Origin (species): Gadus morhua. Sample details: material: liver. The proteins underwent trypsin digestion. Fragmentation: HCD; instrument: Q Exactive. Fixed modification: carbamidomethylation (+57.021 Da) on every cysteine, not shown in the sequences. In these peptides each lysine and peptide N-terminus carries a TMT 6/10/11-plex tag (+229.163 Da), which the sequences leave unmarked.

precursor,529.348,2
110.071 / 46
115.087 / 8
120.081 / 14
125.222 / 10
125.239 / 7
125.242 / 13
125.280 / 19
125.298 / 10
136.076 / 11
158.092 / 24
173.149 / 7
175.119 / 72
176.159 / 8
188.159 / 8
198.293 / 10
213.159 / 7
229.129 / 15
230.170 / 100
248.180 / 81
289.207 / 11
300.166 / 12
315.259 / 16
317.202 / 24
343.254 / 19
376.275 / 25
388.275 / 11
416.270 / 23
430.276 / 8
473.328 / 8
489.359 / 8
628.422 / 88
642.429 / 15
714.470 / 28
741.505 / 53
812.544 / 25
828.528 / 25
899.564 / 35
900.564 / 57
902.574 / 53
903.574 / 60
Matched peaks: y1-NH3 (158.092), y1 (175.119), y2-NH3 (229.129), cleaved tag (230.170), a1 (289.207), y3-NH3 (300.166), b1 (317.202), a2 (388.275), b2 (416.270), y4 (430.276), b4 (628.422), y6 (642.429), b5 (741.505), b6 (812.544)
Peptide call: SVLVLAAR [0.99]
Mods: only the fixed ones | Chemical formula: C45[13C]4H89N12[15N]O12 | Matched intensity: 45% | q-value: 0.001 | Source protein: Sepiapterin reductase (spra, A0A8C4ZA52) | Species: Gadus morhua | Residues whose order the peaks leave open: L3-V4